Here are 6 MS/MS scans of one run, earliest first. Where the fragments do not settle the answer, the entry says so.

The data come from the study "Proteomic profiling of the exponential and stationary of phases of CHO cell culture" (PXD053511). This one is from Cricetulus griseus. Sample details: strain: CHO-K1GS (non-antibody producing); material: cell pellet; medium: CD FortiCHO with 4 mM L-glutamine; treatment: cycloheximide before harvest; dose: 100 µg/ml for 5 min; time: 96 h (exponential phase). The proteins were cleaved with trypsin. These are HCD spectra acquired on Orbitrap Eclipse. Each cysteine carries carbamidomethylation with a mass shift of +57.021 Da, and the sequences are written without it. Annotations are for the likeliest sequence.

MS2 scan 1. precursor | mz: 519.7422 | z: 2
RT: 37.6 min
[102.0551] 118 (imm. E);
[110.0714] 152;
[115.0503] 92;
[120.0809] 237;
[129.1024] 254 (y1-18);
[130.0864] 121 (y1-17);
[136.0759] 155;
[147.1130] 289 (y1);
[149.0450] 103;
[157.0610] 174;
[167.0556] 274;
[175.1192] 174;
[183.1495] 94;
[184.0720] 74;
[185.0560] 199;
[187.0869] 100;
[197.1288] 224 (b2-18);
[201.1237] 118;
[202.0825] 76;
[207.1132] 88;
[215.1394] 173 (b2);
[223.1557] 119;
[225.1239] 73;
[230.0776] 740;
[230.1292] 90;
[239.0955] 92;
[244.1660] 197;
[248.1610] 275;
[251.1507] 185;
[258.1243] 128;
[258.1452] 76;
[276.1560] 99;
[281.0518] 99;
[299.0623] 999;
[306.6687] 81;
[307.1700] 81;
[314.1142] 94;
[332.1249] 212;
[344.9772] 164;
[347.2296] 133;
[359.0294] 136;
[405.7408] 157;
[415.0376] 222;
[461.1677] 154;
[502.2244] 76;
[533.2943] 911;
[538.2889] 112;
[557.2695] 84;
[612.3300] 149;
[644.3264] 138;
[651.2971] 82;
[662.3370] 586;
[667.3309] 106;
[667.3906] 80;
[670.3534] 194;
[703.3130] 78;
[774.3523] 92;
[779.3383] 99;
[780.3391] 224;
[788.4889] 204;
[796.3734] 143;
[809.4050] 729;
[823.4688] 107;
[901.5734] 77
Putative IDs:
1. TLVCESDSK, probability 0.35
Observed mass: 1037.470 Da

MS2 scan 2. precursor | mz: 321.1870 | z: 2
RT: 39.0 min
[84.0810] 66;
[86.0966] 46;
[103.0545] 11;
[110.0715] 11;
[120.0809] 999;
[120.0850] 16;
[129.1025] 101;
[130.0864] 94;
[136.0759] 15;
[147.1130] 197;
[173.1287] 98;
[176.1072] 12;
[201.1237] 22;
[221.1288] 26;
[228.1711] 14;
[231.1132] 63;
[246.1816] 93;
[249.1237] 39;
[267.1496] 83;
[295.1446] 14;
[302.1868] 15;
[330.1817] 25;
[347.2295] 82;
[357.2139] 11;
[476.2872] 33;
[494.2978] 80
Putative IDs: no peptide assigned
Observed mass: 640.359 Da

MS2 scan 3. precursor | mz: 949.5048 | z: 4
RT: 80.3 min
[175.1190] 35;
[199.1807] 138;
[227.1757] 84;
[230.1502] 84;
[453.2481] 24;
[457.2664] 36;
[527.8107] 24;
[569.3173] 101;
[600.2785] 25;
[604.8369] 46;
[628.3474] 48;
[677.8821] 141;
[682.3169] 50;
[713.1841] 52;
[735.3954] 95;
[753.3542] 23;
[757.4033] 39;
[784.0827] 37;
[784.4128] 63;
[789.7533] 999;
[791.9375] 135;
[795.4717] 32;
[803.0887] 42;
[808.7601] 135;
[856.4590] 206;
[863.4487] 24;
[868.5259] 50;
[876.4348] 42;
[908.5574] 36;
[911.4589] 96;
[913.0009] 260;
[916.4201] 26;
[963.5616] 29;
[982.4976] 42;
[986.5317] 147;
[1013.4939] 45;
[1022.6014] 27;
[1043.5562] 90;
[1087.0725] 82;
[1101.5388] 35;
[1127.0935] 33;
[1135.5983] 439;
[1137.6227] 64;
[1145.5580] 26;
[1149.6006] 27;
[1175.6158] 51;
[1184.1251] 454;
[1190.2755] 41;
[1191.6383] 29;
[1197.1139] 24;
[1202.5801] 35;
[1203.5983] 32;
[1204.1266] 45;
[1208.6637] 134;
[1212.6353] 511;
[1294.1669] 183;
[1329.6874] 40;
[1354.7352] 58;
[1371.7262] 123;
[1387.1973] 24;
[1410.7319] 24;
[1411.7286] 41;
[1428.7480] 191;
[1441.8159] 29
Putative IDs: unidentified
Observed mass: 3793.990 Da

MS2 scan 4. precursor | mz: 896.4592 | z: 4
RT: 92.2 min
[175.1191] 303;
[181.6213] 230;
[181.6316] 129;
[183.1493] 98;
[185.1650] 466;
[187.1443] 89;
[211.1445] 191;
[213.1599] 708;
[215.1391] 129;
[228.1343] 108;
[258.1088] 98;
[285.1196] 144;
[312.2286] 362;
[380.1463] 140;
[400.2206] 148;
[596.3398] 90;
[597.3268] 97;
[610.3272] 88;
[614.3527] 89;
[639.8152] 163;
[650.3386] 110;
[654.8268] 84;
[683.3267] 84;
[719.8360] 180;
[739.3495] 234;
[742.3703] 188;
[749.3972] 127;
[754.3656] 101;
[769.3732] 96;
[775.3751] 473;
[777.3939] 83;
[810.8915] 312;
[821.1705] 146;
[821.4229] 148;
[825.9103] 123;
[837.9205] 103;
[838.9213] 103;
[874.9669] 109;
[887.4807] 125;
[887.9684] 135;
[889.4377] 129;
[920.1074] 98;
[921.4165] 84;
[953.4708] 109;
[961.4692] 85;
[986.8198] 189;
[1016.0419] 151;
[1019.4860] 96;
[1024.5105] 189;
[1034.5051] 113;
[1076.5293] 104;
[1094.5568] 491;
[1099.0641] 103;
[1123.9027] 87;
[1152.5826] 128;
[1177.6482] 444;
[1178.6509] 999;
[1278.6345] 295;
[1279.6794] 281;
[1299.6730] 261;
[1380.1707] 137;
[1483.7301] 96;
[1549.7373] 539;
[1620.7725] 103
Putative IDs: no confident match
Observed mass: 3581.808 Da

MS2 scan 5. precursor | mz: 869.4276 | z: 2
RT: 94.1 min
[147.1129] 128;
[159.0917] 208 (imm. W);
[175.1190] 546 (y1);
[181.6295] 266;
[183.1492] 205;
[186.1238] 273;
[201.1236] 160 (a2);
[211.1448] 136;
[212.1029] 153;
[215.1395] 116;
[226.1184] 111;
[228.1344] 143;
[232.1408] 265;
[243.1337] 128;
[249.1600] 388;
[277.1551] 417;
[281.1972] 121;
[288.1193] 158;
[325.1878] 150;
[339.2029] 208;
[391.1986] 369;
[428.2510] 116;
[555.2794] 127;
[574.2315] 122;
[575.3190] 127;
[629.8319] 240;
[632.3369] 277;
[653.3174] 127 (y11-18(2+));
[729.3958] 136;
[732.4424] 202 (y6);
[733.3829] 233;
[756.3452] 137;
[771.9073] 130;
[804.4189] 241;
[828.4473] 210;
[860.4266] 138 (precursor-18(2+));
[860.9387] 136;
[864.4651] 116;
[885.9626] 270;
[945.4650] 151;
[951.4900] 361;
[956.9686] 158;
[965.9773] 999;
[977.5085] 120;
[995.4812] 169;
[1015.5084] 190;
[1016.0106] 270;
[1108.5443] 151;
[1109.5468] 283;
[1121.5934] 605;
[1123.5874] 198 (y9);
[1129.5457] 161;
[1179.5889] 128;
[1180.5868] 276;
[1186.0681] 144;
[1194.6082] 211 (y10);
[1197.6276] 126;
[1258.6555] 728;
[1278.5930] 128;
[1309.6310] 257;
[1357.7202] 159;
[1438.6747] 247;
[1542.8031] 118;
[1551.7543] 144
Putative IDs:
1. VEWEADFEPYVVVR, probability 0.45
Observed mass: 1736.841 Da
Looks chimeric with: YLNPLQTDAAENNVCDINAVHGLFATGTIEGR, charge 4, m/z 869.18; its peaks: y2 232.1408, b2 277.1551, b3 391.1986, y5 575.3190, y6 632.3369, b6 729.3958, y7 733.3829, y8 804.4189, b8 945.4650, y9 951.4900, y11 1121.5934, y12 1258.6555, y13 1357.7202, y15 1542.8031

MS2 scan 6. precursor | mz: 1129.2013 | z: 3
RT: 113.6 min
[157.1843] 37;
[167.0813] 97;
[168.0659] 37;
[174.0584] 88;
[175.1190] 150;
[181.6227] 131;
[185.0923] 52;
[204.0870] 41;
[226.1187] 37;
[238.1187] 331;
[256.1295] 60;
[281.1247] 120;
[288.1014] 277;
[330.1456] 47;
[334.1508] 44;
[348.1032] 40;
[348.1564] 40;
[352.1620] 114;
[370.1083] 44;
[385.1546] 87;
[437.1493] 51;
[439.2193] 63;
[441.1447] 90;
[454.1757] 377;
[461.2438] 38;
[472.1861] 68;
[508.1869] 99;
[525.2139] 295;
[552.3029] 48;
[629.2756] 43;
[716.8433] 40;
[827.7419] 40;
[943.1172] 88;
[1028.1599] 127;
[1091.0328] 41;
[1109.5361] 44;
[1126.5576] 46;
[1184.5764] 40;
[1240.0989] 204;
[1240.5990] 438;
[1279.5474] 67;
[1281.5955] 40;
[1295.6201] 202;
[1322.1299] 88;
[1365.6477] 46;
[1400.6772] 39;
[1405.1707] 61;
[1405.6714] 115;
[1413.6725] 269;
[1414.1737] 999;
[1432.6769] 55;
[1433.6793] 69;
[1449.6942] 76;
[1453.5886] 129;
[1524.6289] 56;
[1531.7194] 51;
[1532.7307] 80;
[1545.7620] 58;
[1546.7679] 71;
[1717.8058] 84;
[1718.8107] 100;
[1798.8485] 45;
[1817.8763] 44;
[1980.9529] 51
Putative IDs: not identified
Observed mass: 3384.582 Da